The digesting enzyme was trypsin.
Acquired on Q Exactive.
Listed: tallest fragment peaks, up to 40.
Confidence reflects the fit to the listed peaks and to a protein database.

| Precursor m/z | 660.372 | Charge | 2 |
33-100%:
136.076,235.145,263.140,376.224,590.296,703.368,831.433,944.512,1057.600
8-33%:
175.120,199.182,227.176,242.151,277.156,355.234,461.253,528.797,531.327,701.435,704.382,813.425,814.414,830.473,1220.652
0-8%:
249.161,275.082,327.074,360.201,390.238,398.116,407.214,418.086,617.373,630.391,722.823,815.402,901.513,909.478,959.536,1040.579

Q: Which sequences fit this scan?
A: VYLLQLETGQR (99%)

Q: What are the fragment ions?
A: {"136.076": "immonium Y", "175.120": "y1", "199.182": "int. LL-CO", "227.176": "int. LL", "235.145": "a2", "242.151": "int. LQ", "249.161": "int. YL-CO", "263.140": "b2", "277.156": "int. YL", "355.234": "int. LLQ", "360.201": "y3", "376.224": "b3", "390.238": "int. YLL", "407.214": "y7-H2O^2", "461.253": "y4", "590.296": "y5", "617.373": "b5", "703.368": "y6", "813.425": "y7-H2O", "814.414": "y7-NH3", "831.433": "y7", "944.512": "y8", "1040.579": "y9-NH3", "1057.600": "y9", "1220.652": "y10"}